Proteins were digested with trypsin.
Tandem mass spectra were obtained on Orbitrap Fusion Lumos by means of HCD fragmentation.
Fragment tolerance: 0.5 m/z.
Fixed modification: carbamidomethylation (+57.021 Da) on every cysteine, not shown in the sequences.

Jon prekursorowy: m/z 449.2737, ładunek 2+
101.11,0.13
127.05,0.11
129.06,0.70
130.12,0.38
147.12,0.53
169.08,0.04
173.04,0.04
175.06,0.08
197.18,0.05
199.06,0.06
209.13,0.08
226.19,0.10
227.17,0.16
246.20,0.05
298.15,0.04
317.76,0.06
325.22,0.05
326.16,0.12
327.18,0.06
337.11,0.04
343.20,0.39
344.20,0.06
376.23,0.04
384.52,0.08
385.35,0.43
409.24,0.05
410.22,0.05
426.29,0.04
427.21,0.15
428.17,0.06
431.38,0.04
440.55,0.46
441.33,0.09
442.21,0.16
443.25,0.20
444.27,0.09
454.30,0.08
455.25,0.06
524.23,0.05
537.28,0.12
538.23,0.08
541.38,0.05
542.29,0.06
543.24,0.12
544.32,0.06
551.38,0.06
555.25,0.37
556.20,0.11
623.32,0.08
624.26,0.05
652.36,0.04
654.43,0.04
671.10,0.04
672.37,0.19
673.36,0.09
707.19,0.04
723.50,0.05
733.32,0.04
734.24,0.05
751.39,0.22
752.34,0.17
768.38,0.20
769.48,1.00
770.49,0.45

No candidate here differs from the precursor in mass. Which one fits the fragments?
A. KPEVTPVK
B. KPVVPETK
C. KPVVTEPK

A, sequence KPEVTPVK. Count the b and y ions that match: 17 for A, 10 for B and 10 for C.

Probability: 99%
Ion assignments:
mz,ion
147.12,y1
246.20,y2
343.20,y3
444.27,y4
543.24,y5
672.37,y6
769.48,y7
385.35,y7²⁺
226.19,b2
454.30,b4
555.25,b5
652.36,b6
751.39,b7
129.06,y1-H2O
325.22,y3-H2O
326.16,y3-NH3
427.21,y4-NH3
654.43,y6-H2O
209.13,b2-NH3
337.11,b3-H2O
537.28,b5-H2O
733.32,b7-H2O
101.11,a1
440.55,prec-H2O²⁺
556.20,b5 isotope
673.36,y6 isotope
770.49,y7 isotope